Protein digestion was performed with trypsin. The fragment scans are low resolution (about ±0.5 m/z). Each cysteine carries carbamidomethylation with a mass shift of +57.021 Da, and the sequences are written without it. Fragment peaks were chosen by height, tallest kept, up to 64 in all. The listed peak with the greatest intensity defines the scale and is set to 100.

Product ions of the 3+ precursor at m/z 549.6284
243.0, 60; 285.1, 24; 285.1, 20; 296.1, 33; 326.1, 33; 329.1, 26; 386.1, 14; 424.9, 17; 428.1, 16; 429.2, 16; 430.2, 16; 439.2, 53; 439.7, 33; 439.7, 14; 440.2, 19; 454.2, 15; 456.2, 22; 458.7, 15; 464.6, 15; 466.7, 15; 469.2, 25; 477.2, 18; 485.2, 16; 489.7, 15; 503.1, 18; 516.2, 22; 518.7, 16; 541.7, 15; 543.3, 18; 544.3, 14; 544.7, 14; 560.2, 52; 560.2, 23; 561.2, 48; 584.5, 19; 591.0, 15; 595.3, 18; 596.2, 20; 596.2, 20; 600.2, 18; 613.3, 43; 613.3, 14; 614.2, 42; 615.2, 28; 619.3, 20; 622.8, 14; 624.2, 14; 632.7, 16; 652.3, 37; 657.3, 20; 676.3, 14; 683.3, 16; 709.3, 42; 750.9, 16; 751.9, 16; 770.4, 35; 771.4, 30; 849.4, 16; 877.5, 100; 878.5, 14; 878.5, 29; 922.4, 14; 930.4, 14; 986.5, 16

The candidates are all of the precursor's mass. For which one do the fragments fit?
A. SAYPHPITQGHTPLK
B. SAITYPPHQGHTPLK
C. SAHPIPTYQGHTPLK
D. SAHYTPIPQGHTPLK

D, that is, SAHYTPIPQGHTPLK. b and y ions that find a matching peak: 5 for A, 4 for B, 6 for C and 14 for D.

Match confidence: very high, 99%
Assignments:
296.1,b3
329.1,b6++
386.1,b7++
439.2,y8++
560.2,b5
595.3,y5
652.3,y6
657.3,b6
676.3,y12++
750.9,b14++
770.4,b7
849.4,b8-H2O
877.5,y8
878.5,y8 13C